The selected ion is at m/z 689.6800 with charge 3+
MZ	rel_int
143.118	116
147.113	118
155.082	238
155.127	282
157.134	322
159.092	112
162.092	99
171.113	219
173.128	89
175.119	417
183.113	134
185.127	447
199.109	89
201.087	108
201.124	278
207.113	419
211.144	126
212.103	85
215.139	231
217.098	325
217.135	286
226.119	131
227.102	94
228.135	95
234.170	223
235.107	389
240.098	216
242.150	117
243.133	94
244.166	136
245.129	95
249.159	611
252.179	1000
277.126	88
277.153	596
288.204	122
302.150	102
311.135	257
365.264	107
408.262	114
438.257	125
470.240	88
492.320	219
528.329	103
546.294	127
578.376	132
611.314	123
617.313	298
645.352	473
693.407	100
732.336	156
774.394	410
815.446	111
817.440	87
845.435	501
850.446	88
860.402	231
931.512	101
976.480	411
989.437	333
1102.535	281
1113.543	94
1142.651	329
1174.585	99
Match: ISKGEYGNAGIMAEVEELR with an M+1 precursor (confidence 90%)
Modified residues: none
Chemical formula: C88H144N24O31S
Protein match: Filamin A-interacting protein 1-like (FILIP1L, Q4L180)
Position in protein: 358-376
Species: Homo sapiens
Neutral mass: 2066.018 Da (M+1 peak)
Ion assignments: y7 845.44; y5 645.35; y1 175.12; y8 976.48; y6 774.39; b2 201.12; y16-H2O 2+ 860.40; b2-H2O 183.11; y4 546.29; y2 288.20; internal-AGI 242.15; a2 173.13

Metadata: The sample under study is from Homo sapiens. The peptides come from proteins digested with trypsin. The technique used to fragment the peptides was HCD.